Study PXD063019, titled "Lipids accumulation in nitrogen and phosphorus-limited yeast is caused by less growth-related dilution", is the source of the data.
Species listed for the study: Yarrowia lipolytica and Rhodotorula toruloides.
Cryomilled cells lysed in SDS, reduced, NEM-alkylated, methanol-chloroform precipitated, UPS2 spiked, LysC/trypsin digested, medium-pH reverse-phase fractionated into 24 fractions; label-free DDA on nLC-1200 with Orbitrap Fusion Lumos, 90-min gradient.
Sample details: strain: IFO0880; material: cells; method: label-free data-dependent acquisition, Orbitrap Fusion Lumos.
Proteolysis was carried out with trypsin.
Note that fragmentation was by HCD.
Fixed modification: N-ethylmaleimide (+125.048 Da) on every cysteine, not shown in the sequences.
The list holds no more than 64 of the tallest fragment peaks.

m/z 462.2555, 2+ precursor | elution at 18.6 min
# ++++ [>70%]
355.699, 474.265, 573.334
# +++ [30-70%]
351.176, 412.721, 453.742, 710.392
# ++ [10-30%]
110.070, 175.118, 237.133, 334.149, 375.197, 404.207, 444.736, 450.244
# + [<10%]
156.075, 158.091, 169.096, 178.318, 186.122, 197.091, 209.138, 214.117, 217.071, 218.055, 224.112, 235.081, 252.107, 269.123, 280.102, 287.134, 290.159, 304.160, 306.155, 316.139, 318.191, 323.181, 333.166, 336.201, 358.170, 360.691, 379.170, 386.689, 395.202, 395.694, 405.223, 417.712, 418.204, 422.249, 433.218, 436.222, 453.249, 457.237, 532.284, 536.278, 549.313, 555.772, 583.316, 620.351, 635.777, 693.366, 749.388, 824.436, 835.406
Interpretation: VNHVVAER
How sure: secure
PTMs: none
Explained intensity: 86%
Bond coverage: 7 of 7
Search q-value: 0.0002
Taxon: Rhodotorula toruloides
Precursor neutral mass: 922.496 Da
Termini: one end was not made by the enzyme
Order not fixed by the main ion series: none
Annotated peaks: imm. H = 110.070 | y1-NH3 = 158.091 | y1 = 175.118 | a2 = 186.122 | b2-NH3 = 197.091 | int. HV-CO = 209.138 | b2 = 214.117 | int. NH-CO = 224.112 | int. HV = 237.133 | int. NH = 252.107 | y2-NH3 = 287.134 | y2 = 304.160 | a3 = 323.181 | b3-H2O = 333.166 | b3-NH3 = 334.149 | int. HVV = 336.201 | b3 = 351.176 | y6 2+ = 355.699 | y3-NH3 = 358.170 | y3 = 375.197 | y7-NH3 2+ = 404.207 | y7 2+ = 412.721 | a4 = 422.249 | b4-NH3 = 433.218 | b4 = 450.244 | parent-H2O 2+ = 453.249 | parent-NH3 2+ = 453.742 | y4-NH3 = 457.237 | y4 = 474.265 | b5-NH3 = 532.284 | b5 = 549.313 | y5 = 573.334 | b6 = 620.351 | y6-NH3 = 693.366 | y6 = 710.392 | b7 = 749.388 | y7 = 824.436